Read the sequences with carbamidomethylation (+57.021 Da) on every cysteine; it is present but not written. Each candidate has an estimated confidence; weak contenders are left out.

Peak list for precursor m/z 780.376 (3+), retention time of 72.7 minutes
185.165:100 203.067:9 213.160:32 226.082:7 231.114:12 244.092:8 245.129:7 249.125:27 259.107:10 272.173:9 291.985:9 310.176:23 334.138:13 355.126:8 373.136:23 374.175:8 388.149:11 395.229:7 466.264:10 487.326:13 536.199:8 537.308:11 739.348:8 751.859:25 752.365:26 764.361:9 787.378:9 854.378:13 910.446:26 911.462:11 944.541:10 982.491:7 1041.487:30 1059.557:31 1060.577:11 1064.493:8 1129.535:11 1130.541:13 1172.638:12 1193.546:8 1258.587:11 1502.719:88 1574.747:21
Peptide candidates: {"IVSDSTYAPFEFKDSDQVYK": "almost certain, 99%"}
Modified residues: none | Elemental formula: C107H155N23O36 | Calculated monoisotopic mass: 2338.1005 Da | Bond coverage: 10 of 19 | Source protein: ABC transporter substrate-binding protein/permease (IGS65_004085, A0AAX1K5A2) | Protein's organism: Streptococcus mutans | Order not shown by the fragments: I1-V2, S3-Y7, P9-F10, S15-D16, Q17-V18, Y19-K20
Fragment matches: a2+ (185.165), int SD (203.067), b2+ (213.160), int DQ (244.092), int PF (245.129), y2+ (310.176), y4+ (537.308), y6+ (739.348), y12++ (751.859), y12++ isotope (752.365), int PFEFKD (764.361), y13++ (787.378), y7+ (854.378), y15-H2O++ (910.446), y8+ (982.491), y9+ (1129.535), y9+ isotope (1130.541), y10+ (1258.587), y12+ (1502.719)

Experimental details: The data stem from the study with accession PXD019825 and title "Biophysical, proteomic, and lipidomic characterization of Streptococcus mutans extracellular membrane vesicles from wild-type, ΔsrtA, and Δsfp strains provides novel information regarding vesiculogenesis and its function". Taxonomy: Streptococcus mutans serotype C. Sample details: material: cytoplasmic membrane; medium: Terleckyj defined medium; genotype: srtA deletion. Proteins were digested with trypsin. Instrument: Q Exactive HF.